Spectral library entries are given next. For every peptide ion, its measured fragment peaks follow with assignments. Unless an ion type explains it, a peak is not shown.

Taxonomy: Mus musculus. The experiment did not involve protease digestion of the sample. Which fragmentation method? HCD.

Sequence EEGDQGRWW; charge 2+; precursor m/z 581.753
101.072 [1686] immonium Q
102.055 [2658] a_1
145.061 [781] int. GD-CO
159.092 [5278] immonium W
173.056 [1462] int. GD
205.097 [3313] y_1
214.130 [493] int. GR
231.098 [6000] a_2
241.082 [6752] b_2-H2O
259.093 [2380] b_2
298.104 [1357] b_3-H2O
301.114 [702] int. GDQ
342.189 [773] int. QGR
366.683 [633] y_5(2+)
391.177 [1028] y_2
413.131 [2137] b_4-H2O
415.682 [493] y_6-NH3(2+)
430.157 [698] int. EGDQ
547.278 [1208] y_3
604.299 [9999] y_4
715.331 [3347] y_5-NH3
732.358 [5610] y_5
754.312 [2230] b_7-H2O
772.323 [895] b_7
847.385 [1307] y_6
904.406 [8007] y_7
940.391 [1405] b_8-H2O
1033.448 [579] y_8
ID confidence: high

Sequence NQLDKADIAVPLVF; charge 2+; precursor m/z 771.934
101.072 [1978] immonium Q
120.081 [9999] immonium F
166.087 [2162] y_1
225.099 [1050] b_2-H2O
226.083 [738] b_2-NH3
243.109 [2398] b_2
265.155 [5021] y_2
310.213 [8145] int. VPL
356.193 [889] b_3
471.221 [455] b_4
475.292 [7254] y_4
485.255 [1789] b_9(2+)
534.789 [1517] b_10(2+)
583.315 [1122] b_11(2+)
670.354 [673] b_6
785.379 [1145] b_7
898.464 [1342] b_8
969.501 [3215] b_9
1040.576 [644] a_10
1050.559 [653] b_10-H2O
1051.543 [699] b_10-NH3
1068.570 [8137] b_10
1278.710 [644] b_12
ID confidence: high

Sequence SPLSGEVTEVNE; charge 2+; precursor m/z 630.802
102.056 [2905] immonium E
130.050 [6681] y_1-H2O
148.061 [7109] y_1
157.097 [1245] a_2
185.093 [1937] b_2
244.093 [1688] y_2-H2O
245.077 [8302] y_2-NH3
262.104 [9999] y_2
298.176 [2357] b_3
571.273 [2680] b_6
670.342 [2890] b_7
753.379 [1991] b_8-H2O
882.422 [2181] b_9-H2O
900.432 [2866] b_9
ID confidence: high

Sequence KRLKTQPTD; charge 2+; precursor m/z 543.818
171.113 [1306] int. PT-CO
181.098 [443] int. PT-H2O
199.108 [3404] int. PT
217.082 [338] y_2-H2O
226.119 [309] int. QP
230.114 [411] int. TQ
235.093 [1798] y_2
268.177 [634] b_2-NH3
285.204 [659] b_2
314.135 [1177] y_3-H2O
332.146 [9999] y_3
369.735 [651] b_6-NH3(2+)
378.249 [884] b_6(2+)
417.770 [318] b_7-H2O(2+)
418.261 [556] b_7-NH3(2+)
426.775 [1908] b_7(2+)
442.194 [453] y_4-H2O
460.205 [219] y_4
468.294 [1677] b_8-H2O(2+)
468.786 [581] b_8-NH3(2+)
477.299 [4532] b_8(2+)
479.770 [417] y_8(2+)
526.384 [1223] b_4
534.813 [4009] p-H2O(2+)
535.306 [1875] p-NH3(2+)
609.421 [561] b_5-H2O
627.431 [381] b_5
727.495 [874] a_6
737.479 [429] b_6-H2O
738.461 [577] b_6-NH3
755.490 [7728] b_6
802.432 [321] y_7
ID confidence: high

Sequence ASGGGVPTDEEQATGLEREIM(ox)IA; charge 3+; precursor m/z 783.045
101.072 [1601] immonium Q
102.056 [1463] immonium E
104.053 [1565] immonium M
131.082 [884] a_2
159.077 [2184] b_2
198.088 [856] b_3-H2O
203.139 [5873] y_2
214.119 [633] int. GGV
216.098 [861] b_3
259.104 [1116] int. SGGG
271.140 [1305] int. GGGV
273.120 [723] b_4
312.131 [1339] b_5-H2O
314.135 [1763] int. PTD
330.141 [3303] b_5
350.175 [3022] y_3
358.172 [2739] int. QATG
401.215 [8022] a_6
411.199 [7026] b_6-H2O
429.210 [9999] b_6
443.178 [1949] int. PTDE
572.221 [2206] int. PTDEE
700.279 [2788] int. PTDEEQ
748.403 [669] y_6
877.446 [1188] y_7
927.959 [731] y_17-CH4SO(2+)
942.933 [566] b_19(2+)
950.953 [627] y_17-H2O(2+)
951.454 [860] y_17-H2O(2+) M+1
959.958 [1433] y_17(2+)
983.552 [637] y_9-CH4SO
1000.421 [632] b_11
1047.551 [2368] y_9
1084.601 [619] y_10-CH4SO
1148.599 [1950] y_10
1219.637 [1052] y_11
ID confidence: high

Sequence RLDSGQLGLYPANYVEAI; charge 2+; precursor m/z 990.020
101.072 [2051] immonium Q
102.056 [2553] immonium E
132.102 [1864] y_1
136.076 [5395] immonium Y
203.139 [1116] y_2
283.141 [3632] int. PAN
300.156 [870] int. VEA
314.172 [820] y_3-H2O
385.220 [648] b_3
446.204 [3083] int. YPAN
545.273 [1319] int. PANYV
657.333 [771] b_6
674.317 [1505] int. PANYVE
693.365 [562] b_13(2+)
770.416 [1282] b_7
774.895 [4411] b_14(2+)
827.440 [762] b_8
876.446 [1647] y_8
912.529 [958] a_9
940.523 [3859] b_9
1039.508 [745] y_9
1075.594 [1994] a_10
1103.587 [9999] b_10
1271.678 [1081] b_12
1385.722 [1318] b_13
1548.786 [955] b_14
1647.853 [1202] b_15
ID confidence: high